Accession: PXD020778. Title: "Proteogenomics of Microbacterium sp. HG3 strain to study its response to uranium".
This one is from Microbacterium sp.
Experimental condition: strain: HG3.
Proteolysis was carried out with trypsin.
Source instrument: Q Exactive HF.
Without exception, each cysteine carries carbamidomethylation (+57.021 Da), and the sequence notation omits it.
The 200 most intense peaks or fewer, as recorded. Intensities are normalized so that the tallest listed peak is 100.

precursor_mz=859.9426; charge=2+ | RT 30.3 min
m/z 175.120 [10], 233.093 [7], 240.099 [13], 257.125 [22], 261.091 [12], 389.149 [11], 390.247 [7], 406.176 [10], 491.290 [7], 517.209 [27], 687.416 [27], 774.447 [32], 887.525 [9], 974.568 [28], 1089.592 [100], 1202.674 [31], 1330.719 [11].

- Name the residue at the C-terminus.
  Arginine, written R.

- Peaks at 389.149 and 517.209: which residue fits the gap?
  The spacing of 128.060 matches glutamine (Q), whose residue mass is 128.059.

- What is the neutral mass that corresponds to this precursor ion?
  It comes to 1717.871 Da, via (m/z − 1.00728) × 2.

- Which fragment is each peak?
  175.120: y1
390.247: y3
491.290: y4
687.416: y6
774.447: y7
887.525: y8
974.568: y9
1089.592: y10
1202.674: y11
261.091: b2
389.149: b3
517.209: b4
233.093: a2
257.125: QQ internal

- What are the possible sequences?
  {"MEQQIDSLSPVTSKR": 0.99}

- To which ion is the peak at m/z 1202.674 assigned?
  Ion y11 is the peak at m/z 1202.674: the last 11 residues (IDSLSPVTSKR), charge 1+.

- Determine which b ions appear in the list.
  b2, b3 and b4.